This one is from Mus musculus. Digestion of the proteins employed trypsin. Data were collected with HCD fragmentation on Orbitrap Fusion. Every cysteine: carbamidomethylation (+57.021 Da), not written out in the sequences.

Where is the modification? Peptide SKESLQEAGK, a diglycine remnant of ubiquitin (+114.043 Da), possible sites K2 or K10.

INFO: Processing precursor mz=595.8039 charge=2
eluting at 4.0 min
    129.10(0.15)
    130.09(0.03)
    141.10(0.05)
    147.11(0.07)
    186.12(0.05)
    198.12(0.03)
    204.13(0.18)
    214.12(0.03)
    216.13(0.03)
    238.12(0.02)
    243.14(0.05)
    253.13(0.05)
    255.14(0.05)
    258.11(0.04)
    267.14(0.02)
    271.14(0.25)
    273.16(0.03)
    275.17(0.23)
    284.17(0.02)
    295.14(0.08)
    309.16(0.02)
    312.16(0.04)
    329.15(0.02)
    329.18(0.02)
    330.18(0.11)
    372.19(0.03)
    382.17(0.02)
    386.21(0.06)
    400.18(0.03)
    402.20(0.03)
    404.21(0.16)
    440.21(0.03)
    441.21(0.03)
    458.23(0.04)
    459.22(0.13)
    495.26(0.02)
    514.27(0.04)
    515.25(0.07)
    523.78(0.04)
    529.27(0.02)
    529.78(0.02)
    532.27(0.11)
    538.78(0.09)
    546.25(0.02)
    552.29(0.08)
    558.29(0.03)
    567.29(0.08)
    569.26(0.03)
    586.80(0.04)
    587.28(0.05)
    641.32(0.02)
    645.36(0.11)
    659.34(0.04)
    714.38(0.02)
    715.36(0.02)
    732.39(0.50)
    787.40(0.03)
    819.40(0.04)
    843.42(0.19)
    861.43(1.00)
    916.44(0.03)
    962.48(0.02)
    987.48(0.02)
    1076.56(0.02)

The modified site is K2, giving SK(+114.04)ESLQEAGK. Checked against y_3+ at 275.17, y_7+ at 732.39 and y_8+ at 861.43: K2 fits, no fit for K10.

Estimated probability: 99%
Fragment matches: {"129.10": "y_1-H2O+", "130.09": "y_1-NH3+", "147.11": "y_1+", "186.12": "y_2-H2O+", "204.13": "y_2+", "258.11": "internal-QE", "275.17": "y_3+", "329.15": "internal-QEA", "329.18": "internal-SLQ", "330.18": "b_2+", "372.19": "internal-K(+114.04)E", "386.21": "y_4-H2O+", "404.21": "y_4+", "441.21": "b_3-H2O+", "458.23": "internal-ESLQ", "459.22": "b_3+", "514.27": "y_5-H2O+", "515.25": "y_5-NH3+", "532.27": "y_5+", "552.29": "y_9++", "586.80": "p-H2O++", "641.32": "b_5-H2O+", "645.36": "y_6+", "659.34": "b_5+", "714.38": "y_7-H2O+", "715.36": "y_7-NH3+", "732.39": "y_7+", "787.40": "b_6+", "843.42": "y_8-H2O+", "861.43": "y_8+", "916.44": "b_7+", "987.48": "b_8+"}